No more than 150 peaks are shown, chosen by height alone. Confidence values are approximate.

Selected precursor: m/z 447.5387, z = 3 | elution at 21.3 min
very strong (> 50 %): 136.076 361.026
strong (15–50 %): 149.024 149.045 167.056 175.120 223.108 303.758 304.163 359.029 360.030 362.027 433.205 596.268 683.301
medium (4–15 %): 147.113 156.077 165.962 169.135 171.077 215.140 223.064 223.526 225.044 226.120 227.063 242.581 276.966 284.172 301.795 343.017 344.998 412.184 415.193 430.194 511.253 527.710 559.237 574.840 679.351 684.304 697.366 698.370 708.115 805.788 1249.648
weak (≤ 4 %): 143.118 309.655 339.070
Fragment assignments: 175.12 (y1), 304.16 (y2), 433.21 (y3), 596.27 (y4), 683.30 (y5), 430.19 (b4), 559.24 (b5), 415.19 (y3-H2O), 412.18 (b4-H2O), 136.08 (immonium Y), 684.30 (y5+i)
Top candidate: GDKEEVSYEER (99%)
PTMs: none; Cleavages seen: 7 of 10; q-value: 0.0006; Protein match: Heme-binding protein 1 (HEBP1, A0A9L0RVR8); Protein positions: 72-82; Species: Equus caballus; Neutral mass: 1339.594 Da; Order not shown by the fragments: G1-E4

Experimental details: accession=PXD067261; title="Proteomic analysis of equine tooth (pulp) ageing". The sample derives from Equus caballus. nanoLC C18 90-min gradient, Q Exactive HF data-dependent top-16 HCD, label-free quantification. Sample details: material: dental pulp of cheek tooth; extract: guanidine hydrochloride extract. Digested with trypsin. Acquisition was done on Q Exactive HF.